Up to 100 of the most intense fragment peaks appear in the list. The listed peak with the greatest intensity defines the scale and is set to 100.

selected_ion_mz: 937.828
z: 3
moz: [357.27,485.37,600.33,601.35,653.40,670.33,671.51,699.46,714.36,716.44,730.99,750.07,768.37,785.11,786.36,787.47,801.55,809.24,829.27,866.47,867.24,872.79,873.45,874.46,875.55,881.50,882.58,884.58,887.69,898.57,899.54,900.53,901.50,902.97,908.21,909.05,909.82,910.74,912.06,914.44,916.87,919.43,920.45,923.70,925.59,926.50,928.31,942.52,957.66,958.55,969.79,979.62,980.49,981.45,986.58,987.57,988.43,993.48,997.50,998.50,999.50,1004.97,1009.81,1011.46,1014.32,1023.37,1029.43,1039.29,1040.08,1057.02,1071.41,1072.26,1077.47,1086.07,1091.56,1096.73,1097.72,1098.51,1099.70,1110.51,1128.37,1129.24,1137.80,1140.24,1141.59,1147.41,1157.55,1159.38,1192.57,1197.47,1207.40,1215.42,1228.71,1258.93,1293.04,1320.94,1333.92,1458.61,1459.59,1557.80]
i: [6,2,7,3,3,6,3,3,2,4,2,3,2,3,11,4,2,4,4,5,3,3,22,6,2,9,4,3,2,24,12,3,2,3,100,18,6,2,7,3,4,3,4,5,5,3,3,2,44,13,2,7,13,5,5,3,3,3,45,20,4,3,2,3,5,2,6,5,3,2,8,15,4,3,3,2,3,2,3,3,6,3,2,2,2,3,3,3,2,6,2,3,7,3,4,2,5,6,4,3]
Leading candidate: NLTDLIDLVPTLC[Carbamidomethyl]EDLLSSVDQPLK - near certain, 99%
Theoretical neutral mass: 2810.4623 Da; Bonds covered: 11 of 24; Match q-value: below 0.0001; Residues the ladder does not order: N1-I6, D7-L8, P10-D15, P23-K25
Assignments:
mz,ion
357.27,y3
485.37,y4
600.33,y5
601.35,y5 13C
670.33,b6
671.51,b6 13C
699.46,y6
786.36,y7
787.47,y7 13C
873.45,y8
874.46,y8 13C
881.50,b8-NH3
882.58,b8-NH3 13C
898.57,b8
899.54,b8 13C
908.21,y16++
957.66,y17++
980.49,b9-NH3
981.45,b9-NH3 13C
986.58,y9
987.57,y9 13C
997.50,b9
998.50,b9 13C
1099.70,y10

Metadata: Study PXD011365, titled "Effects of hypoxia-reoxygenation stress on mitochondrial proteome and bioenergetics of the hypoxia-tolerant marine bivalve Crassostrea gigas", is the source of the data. The sample is from Magallana gigas. Recorded for this sample: material: gill mitochondria; extract: phosphoprotein-enriched mitochondrial proteins. Protease: trypsin. Expect fragment mass errors of up to 0.5 m/z.